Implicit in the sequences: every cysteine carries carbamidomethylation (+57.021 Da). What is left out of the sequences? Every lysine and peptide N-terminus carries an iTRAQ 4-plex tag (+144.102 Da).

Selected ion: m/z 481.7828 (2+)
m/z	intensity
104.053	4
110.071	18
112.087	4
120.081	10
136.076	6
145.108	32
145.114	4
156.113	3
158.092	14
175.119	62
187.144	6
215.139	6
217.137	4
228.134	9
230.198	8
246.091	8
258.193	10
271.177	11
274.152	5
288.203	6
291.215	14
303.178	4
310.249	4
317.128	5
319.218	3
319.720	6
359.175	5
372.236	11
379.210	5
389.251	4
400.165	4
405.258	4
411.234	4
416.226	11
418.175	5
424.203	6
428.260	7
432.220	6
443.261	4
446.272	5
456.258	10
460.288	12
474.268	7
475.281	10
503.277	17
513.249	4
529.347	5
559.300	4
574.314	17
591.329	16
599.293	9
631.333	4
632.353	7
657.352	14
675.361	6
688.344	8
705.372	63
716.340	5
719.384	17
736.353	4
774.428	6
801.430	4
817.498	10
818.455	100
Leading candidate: LNMATLR (0.99)
Precursor error: +1.0 ppm
Explained intensity: 51%
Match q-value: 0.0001
Protein match: ATP-dependent RNA helicase A (Dhx9, O70133)
Organism: Mus musculus
Measured neutral mass: 961.551 Da
Peak labels: 104.053 = imm. M; 112.087 = imm. R-NH3; 145.108 = tag ion; 158.092 = y1-NH3; 175.119 = y1; 187.144 = int(TL-CO); 215.139 = int(TL); 230.198 = a1; 246.091 = int(NM); 258.193 = b1; 271.177 = y2-NH3; 288.203 = y2; 317.128 = int(NMA); 372.236 = b2; 389.251 = y3; 418.175 = int(NMAT); 443.261 = y4-NH3; 460.288 = y4; 475.281 = a3; 503.277 = b3; 574.314 = b4; 591.329 = y5; 657.352 = b5-H2O; 675.361 = b5; 688.344 = y6-NH3; 705.372 = y6

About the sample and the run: Sample species: Mus musculus. Sample conditions: material: sperm; itraq mix: Cmtm4 knockout and wild type. The protease here was trypsin. Instrument used: Q Exactive.